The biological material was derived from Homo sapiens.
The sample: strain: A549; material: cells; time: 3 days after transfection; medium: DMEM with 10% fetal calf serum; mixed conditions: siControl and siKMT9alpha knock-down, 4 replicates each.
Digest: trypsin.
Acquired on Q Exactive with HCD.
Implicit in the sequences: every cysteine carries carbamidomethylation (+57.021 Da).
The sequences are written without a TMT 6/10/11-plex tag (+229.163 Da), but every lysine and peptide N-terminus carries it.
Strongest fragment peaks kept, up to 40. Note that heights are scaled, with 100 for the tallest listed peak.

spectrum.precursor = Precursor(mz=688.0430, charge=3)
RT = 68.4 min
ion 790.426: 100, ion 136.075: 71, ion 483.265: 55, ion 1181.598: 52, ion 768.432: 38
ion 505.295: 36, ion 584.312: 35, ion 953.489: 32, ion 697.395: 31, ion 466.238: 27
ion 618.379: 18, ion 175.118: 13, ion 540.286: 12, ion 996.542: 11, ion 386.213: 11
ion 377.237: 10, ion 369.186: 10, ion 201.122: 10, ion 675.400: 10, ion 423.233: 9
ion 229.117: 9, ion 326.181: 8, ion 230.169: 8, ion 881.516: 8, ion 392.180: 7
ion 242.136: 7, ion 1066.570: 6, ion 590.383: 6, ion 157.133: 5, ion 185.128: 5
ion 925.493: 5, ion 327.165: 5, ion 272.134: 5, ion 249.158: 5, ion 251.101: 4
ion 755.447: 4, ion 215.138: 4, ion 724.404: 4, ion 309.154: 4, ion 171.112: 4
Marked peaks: 790.426: b(5) | 136.075: imm Y | 483.265: y(4) | 1181.598: b(8) | 768.432: y(7) | 505.295: b(2) | 584.312: y(5) | 953.489: b(6) | 697.395: y(6) | 466.238: y(4)-NH3 | 618.379: b(3) | 175.118: y(1) | 996.542: y(9) | 386.213: y(3) | 377.237: b(1) | 369.186: y(3)-NH3 | 201.122: internal LD-CO | 675.400: b(4) | 229.117: internal LD | 230.169: intact tag | 881.516: y(8) | 392.180: internal DYL | 242.136: y(4) 2+ | 1066.570: b(7) | 590.383: a(3) | 157.133: internal IA-CO | 185.128: internal IA | 925.493: a(6) | 272.134: y(2)-NH3 | 215.138: internal IT | 309.154: internal PPN | 171.112: internal IG
Likeliest peptide: FQIGDYLDIAITPPNR
Estimated confidence: almost certain, 99%
Lower-ranked matches: none close
Modifications: only the fixed ones
Error: -1.3 ppm
Bonds covered: 14 of 15
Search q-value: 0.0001